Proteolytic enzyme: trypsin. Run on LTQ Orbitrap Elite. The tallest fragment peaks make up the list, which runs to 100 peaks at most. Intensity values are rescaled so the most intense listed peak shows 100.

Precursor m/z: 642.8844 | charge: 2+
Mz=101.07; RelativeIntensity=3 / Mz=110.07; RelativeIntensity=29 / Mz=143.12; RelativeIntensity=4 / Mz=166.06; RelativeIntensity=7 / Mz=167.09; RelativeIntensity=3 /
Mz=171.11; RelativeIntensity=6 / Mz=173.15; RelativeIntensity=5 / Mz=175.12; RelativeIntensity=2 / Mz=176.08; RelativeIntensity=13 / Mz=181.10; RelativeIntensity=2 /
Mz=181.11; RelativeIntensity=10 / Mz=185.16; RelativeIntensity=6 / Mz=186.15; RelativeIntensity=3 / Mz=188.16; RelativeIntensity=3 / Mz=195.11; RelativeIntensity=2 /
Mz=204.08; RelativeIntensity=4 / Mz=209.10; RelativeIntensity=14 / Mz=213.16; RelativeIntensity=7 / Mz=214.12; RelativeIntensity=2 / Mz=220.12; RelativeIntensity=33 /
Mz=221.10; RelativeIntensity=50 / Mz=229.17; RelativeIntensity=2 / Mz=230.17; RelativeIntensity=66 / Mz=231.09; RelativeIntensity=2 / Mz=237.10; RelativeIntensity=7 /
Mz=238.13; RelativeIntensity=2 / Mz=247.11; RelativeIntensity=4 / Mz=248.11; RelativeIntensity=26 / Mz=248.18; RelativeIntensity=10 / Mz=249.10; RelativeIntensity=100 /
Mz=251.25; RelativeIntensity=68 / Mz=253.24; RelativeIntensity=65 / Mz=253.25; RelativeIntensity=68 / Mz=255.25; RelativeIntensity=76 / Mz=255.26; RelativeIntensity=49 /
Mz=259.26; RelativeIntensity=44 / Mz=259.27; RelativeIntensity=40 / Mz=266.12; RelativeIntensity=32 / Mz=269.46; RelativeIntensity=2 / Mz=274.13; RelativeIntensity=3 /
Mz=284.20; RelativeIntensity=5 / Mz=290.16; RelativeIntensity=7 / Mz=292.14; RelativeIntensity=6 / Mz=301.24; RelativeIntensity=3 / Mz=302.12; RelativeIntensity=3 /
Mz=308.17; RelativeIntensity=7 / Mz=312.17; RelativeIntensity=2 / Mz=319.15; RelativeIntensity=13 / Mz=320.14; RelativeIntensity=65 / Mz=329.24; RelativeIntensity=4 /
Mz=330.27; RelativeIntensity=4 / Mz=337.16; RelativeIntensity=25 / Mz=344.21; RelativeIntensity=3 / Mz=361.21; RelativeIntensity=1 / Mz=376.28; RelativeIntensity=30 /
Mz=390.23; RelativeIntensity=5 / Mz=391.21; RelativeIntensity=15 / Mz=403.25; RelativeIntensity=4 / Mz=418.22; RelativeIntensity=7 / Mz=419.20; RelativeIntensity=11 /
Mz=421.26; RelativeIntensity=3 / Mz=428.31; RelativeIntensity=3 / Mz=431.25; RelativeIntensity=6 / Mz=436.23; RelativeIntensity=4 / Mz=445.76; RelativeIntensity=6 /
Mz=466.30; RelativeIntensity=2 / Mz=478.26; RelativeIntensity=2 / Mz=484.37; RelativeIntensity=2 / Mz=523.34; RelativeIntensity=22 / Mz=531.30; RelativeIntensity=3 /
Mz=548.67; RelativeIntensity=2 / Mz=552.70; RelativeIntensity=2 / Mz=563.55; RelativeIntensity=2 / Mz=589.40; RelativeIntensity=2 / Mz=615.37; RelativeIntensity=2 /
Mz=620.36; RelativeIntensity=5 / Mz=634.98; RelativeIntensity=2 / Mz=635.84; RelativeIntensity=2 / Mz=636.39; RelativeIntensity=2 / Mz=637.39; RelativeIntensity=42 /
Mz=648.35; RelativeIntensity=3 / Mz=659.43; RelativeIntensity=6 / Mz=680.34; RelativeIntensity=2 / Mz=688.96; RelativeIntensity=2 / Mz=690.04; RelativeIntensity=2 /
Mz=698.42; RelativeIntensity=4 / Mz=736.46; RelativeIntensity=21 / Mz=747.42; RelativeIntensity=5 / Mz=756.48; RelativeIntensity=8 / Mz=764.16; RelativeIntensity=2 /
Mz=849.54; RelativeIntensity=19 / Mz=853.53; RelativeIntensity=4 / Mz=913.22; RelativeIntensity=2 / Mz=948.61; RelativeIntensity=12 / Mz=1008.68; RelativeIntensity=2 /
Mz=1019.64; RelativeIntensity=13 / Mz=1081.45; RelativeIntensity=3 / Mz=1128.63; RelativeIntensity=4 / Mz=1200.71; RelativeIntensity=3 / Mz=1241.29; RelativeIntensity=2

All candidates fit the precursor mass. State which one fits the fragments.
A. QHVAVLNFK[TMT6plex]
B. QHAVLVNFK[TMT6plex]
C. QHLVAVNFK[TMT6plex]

Which one? B, QHAVLVNFK[TMT6plex].

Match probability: 0.99
Peak assignments:
376.28,y1
523.34,y2
637.39,y3
736.46,y4
849.54,y5
948.61,y6
1019.64,y7
266.12,b2
337.16,b3
436.23,b4
620.36,y3-NH3
248.11,b2-H2O
249.10,b2-NH3
319.15,b3-H2O
320.14,b3-NH3
418.22,b4-H2O
419.20,b4-NH3
531.30,b5-H2O
101.07,a1
238.13,a2
284.20,internal-AVL
308.17,internal-HAV
421.26,internal-HAVL
110.07,Imm-H
230.17,cleaved tag